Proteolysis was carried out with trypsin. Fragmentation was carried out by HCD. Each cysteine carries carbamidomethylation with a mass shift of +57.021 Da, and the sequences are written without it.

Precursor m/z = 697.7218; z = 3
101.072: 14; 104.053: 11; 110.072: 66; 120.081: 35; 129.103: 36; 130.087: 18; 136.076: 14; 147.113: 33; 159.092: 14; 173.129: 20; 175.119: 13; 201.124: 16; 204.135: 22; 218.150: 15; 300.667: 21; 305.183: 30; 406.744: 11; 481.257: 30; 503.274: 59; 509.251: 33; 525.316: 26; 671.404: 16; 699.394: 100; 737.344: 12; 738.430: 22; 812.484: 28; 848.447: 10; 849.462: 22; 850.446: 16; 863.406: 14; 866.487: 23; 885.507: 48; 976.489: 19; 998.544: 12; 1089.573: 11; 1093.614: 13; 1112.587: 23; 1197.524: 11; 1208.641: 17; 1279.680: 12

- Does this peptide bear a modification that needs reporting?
  Reportable modification: yes; carbamylation on the N-terminus.

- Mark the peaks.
  y1 at 147.11 | y2 at 218.15 | y5 at 525.32 | y7 at 738.43 | y8 at 866.49 | y11 at 1093.61 | y12 at 1208.64 | y13 at 1279.68 | b4 at 503.27 | b5^2+ at 300.67 | b6 at 699.39 | b7 at 812.48 | b7^2+ at 406.74 | b9 at 998.54 | b11 at 1112.59 | y1-H2O at 129.10 | y1-NH3 at 130.09 | y2-NH3 at 201.12 | y8-NH3 at 849.46 | a6 at 671.40 | imm Q at 101.07 | imm H at 110.07 | imm F at 120.08

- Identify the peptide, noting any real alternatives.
  [Carbamyl]-RFGVPVIADGGIQNVGHIAK, 0.99